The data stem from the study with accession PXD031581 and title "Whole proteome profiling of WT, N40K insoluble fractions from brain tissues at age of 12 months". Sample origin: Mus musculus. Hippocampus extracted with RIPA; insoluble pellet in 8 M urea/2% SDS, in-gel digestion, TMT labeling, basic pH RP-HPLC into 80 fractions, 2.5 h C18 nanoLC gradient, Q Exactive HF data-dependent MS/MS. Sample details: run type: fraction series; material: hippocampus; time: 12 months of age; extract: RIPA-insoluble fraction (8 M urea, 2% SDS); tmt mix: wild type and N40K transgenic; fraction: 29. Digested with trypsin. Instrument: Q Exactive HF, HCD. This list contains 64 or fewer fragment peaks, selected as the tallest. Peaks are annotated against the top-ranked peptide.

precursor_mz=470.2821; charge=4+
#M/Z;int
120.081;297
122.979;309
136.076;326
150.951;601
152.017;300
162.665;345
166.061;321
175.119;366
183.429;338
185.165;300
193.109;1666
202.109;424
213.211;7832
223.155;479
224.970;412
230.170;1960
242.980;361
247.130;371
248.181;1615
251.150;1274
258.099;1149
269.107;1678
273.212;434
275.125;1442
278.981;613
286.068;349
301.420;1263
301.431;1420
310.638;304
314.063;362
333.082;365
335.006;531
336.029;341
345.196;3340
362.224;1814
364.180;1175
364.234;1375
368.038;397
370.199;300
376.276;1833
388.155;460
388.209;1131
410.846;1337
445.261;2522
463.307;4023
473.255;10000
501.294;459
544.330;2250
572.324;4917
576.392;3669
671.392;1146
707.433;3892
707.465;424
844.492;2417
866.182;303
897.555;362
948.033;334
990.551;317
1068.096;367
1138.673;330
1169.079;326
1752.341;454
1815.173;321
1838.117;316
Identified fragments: 223.155 -> y2-H2O^2 | 230.170 -> whole tag | 247.130 -> int(HH-CO) | 251.150 -> int(LH) | 269.107 -> int(HM) | 275.125 -> int(HH) | 345.196 -> b1 | 364.234 -> int(ILH) | 376.276 -> y1 | 388.209 -> int(LHH) | 445.261 -> a2 | 463.307 -> y2 | 473.255 -> b2 | 501.294 -> int(ILHH) | 544.330 -> a3 | 572.324 -> b3 | 576.392 -> y3 | 671.392 -> b4 | 707.433 -> y4 | 844.492 -> y5 | 897.555 -> b6
Candidate: [TMT6plex]-DQVVILHHMLSK[TMT6plex]
Confidence: 99%
Also possible: none
Formula: C79[13C]8H146N20[15N]2O21S
Error: +1.6 ppm
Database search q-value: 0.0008
Protein match: RNA cytidine acetyltransferase (Nat10, Q8K224)
Location: 35-46
Observed mass: 1877.099 Da
Residues whose order the peaks leave open: none